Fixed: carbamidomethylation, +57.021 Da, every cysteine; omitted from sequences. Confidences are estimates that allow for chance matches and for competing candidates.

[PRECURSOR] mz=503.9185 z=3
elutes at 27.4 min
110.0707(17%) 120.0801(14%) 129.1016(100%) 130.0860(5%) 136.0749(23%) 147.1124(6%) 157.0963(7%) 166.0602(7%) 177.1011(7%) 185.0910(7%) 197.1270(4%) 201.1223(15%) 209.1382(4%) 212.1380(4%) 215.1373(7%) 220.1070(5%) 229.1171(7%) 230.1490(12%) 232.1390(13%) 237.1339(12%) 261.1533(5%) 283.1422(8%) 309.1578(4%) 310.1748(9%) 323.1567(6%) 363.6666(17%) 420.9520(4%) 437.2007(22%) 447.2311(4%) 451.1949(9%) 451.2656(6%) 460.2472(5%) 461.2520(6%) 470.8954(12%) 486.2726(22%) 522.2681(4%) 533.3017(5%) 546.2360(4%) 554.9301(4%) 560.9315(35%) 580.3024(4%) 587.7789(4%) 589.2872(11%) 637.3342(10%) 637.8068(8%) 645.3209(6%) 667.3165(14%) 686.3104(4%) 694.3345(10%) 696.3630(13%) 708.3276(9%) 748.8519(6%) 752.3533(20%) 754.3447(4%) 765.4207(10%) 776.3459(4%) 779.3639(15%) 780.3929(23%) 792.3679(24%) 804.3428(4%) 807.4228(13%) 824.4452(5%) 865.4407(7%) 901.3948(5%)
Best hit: VHVDGHLYELDGR [99%]
Calculated mass: 1508.7372 Da; Error: -2.3 ppm; Bond coverage: 8 of 12; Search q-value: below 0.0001; Protein: Ubiquitin carboxyl-terminal hydrolase isozyme L3 (UCHL3, P15374); Protein positions: 174-186; Measured neutral mass: 1508.734 Da; Specificity: one end was not made by the enzyme; Residues the ladder does not order: D4-H6, L10-D11, G12-R13
Annotation:
m/z 110.0707: immonium H
m/z 136.0749: immonium Y
m/z 209.1382: a2
m/z 232.1390: y2
m/z 237.1339: b2
m/z 323.1567: b6^2
m/z 460.2472: y4
m/z 470.8954: y12^3
m/z 587.7789: y10^2
m/z 589.2872: y5
m/z 645.3209: b6
m/z 752.3533: y6
m/z 865.4407: y7

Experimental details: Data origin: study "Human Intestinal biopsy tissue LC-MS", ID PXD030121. The biological source of the sample is Homo sapiens. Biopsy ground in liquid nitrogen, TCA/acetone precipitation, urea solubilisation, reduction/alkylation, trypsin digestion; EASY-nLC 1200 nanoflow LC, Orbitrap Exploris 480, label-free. Sample conditions: material: colon biopsy tissue; clinical group: severe ulcerative colitis; treatment: none (no infliximab history). The proteins had been digested by trypsin. MS2 spectra: HCD, acquired on Orbitrap Exploris 480.